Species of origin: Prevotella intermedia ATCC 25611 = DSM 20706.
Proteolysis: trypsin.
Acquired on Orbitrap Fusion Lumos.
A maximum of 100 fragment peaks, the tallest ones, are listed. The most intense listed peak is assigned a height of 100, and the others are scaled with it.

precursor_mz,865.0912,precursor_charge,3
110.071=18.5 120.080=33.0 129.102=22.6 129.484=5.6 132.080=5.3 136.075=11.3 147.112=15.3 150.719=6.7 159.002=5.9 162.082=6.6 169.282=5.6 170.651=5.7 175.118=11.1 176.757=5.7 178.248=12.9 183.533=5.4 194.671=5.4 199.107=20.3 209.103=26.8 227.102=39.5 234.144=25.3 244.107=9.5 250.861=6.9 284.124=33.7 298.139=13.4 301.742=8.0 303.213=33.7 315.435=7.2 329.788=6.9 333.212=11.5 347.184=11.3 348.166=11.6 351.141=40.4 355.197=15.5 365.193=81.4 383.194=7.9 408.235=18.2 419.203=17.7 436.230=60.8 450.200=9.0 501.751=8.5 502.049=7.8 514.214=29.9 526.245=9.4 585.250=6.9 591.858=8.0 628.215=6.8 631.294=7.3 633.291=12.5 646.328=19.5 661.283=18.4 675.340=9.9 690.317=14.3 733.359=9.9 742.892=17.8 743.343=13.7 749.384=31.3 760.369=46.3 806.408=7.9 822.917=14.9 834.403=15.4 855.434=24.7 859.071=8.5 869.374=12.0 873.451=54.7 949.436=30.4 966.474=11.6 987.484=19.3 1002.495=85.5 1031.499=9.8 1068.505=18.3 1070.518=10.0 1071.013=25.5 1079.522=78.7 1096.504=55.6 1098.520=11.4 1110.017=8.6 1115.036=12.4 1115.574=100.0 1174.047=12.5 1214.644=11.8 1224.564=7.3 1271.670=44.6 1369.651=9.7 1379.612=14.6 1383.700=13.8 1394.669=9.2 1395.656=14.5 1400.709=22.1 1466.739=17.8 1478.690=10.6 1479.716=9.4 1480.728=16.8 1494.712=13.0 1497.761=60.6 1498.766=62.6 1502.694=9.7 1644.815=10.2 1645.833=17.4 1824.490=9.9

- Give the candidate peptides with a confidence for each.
  LNHAPEATDFPEGVIELNNNDRK - 99%

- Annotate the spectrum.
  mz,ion
110.071,imm(H)
120.080,imm(F)
129.102,y1-H2O
147.112,y1
199.107,int(PE-CO)
209.103,int(HA)
227.102,int(PE)
284.124,int(PEG)
298.139,int(APE)
303.213,y2
347.184,b3-H2O
348.166,b3-NH3
365.193,b3
383.194,int(PEGV)
408.235,a4
419.203,b4-NH3
436.230,b4
501.751,y8++
514.214,int(PEATD)
646.328,y5
661.283,int(PEATDF)
690.317,b13++
733.359,b7
743.343,y6-NH3
749.384,y13++
760.369,y6
822.917,y14++
834.403,b8
855.434,y7-H2O
873.451,y7
949.436,b9
966.474,y17++
1002.495,y8
1031.499,b19++
1068.505,a10
1070.518,y19-H2O++
1071.013,y19-NH3++
1079.522,y19++
1096.504,b10
1115.036,y20++
1115.574,y9
1214.644,y10
1271.670,y11
1379.612,b13
1400.709,y12
1478.690,b14
1480.728,y13-NH3
1497.761,y13
1498.766,y13 13C

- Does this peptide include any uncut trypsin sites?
  1, on the C-terminal side of R22.